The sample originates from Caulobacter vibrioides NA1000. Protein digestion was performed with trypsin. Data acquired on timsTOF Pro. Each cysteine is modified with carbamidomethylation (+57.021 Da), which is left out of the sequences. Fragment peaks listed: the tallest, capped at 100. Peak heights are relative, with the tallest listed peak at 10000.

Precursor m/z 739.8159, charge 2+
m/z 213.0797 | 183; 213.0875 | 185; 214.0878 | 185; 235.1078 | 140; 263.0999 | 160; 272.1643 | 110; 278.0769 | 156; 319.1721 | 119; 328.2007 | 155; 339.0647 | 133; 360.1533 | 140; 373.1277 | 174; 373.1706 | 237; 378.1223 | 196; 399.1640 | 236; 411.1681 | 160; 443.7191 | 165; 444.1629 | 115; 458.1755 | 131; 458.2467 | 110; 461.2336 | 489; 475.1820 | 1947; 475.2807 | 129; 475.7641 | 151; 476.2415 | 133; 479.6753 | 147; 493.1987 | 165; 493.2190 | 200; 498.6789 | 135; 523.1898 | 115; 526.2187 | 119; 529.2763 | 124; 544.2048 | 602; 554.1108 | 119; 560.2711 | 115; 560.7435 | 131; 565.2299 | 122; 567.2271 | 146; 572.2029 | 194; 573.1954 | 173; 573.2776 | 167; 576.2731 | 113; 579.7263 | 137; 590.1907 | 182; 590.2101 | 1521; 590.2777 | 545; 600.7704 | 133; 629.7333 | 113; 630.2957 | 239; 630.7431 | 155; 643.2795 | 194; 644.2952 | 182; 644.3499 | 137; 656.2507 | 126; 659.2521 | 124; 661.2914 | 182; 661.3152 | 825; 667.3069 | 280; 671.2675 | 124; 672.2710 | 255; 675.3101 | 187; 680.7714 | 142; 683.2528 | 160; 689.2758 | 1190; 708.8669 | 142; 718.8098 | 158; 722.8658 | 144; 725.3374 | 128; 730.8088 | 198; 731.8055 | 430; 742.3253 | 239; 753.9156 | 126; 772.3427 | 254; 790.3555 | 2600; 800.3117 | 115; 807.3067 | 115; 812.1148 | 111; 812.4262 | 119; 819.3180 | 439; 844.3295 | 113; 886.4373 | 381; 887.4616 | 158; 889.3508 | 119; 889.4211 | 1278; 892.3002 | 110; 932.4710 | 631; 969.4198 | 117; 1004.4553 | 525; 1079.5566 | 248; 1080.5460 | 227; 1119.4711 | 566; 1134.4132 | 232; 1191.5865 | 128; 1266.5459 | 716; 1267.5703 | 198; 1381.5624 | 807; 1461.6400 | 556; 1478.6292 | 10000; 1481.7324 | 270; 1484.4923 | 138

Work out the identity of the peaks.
{"b2": 213.0875, "b3": 360.1533, "y4": 461.2336, "b4": 475.1820, "b5-H2O": 572.2029, "b5": 590.2101, "y5": 590.2777, "y6-NH3": 644.2952, "y6": 661.3152, "b6-H2O": 671.2675, "b6": 689.2758, "prec-H2O++": 730.8088, "y7-H2O": 772.3427, "y7": 790.3555, "b7-H2O": 800.3117, "b8": 889.3508, "y8": 889.4211, "y9": 1004.4553, "y10": 1119.4711, "y11": 1266.5459, "y12": 1381.5624, "prec": 1478.6292}

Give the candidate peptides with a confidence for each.
PDFDDVEAEDQAK [near certain]